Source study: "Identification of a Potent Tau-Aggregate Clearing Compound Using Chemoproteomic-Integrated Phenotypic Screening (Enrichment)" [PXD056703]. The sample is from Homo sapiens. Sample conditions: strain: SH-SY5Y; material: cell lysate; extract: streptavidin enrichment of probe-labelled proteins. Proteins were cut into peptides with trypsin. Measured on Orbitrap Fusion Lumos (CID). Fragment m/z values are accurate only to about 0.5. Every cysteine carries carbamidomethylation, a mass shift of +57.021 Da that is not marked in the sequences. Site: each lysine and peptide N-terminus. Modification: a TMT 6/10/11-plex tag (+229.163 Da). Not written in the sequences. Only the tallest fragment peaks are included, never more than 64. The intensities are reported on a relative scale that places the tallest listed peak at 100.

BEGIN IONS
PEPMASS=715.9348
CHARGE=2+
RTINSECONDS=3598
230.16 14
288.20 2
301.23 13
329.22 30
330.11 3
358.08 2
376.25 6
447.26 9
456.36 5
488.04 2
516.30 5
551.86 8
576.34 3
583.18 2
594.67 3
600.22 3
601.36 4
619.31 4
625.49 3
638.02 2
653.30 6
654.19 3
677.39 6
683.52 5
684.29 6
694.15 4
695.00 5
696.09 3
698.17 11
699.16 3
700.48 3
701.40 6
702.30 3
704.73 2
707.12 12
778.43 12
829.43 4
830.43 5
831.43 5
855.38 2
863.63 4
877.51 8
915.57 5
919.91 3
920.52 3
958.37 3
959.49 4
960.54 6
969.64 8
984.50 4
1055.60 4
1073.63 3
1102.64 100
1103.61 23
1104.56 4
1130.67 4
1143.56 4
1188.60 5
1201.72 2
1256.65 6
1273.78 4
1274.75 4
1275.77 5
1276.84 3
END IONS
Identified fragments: [(301.23, "a1+"), (329.22, "b1+"), (376.25, "y1+"), (447.26, "y2+"), (551.86, "y8++"), (576.34, "y3+"), (653.30, "b4+"), (654.19, "b4+ isotope"), (677.39, "y4+"), (707.12, "prec-H2O++"), (778.43, "y5+"), (877.51, "y6+"), (984.50, "b7+"), (1055.60, "b8+"), (1102.64, "y8+"), (1103.61, "y8+ isotope")]
Suggested sequence: VPQVTTEAK
Certainty: 0.99
Modifications: only the fixed ones
Molecular formula: C58[13C]8H113N13[15N]2O19
Precursor error: +0.3 ppm
Bonds covered: 7 of 8
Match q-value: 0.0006
From protein: Cell cycle exit and neuronal differentiation protein 1 (CEND1, Q8N111)
Protein positions: 17-25
Species: Homo sapiens
Precursor neutral mass: 1429.855 Da
Order taken from the database: P2-Q3